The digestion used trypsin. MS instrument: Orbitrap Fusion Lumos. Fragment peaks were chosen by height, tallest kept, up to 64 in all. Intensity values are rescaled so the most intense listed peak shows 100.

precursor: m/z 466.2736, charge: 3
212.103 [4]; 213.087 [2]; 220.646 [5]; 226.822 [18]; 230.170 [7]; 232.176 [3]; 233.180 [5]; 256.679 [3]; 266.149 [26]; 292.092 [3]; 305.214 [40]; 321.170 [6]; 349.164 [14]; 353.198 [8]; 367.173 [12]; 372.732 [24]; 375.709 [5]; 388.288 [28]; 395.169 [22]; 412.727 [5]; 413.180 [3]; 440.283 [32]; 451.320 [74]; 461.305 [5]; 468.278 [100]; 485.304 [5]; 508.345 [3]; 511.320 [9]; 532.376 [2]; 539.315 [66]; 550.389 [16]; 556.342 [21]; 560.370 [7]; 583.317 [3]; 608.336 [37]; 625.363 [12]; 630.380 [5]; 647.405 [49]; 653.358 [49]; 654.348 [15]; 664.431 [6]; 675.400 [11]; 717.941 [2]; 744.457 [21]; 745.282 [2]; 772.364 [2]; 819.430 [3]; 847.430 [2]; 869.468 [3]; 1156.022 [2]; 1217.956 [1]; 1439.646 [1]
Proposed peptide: (+304.21)-YANPN(-17.03)VK(+304.21) (medium)
Observed mass: 1395.799 Da
Labelled peaks: 212.10 int. NP | 305.21 intact tag | 372.73 y4++ | 440.28 a1 | 451.32 y1 | 468.28 b1 | 511.32 a2 | 532.38 y2-H2O | 539.32 b2 | 550.39 y2 | 625.36 a3 | 630.38 y3-NH3 | 647.41 y3 | 653.36 b3 | 744.46 y4 | 819.43 a5 | 847.43 b5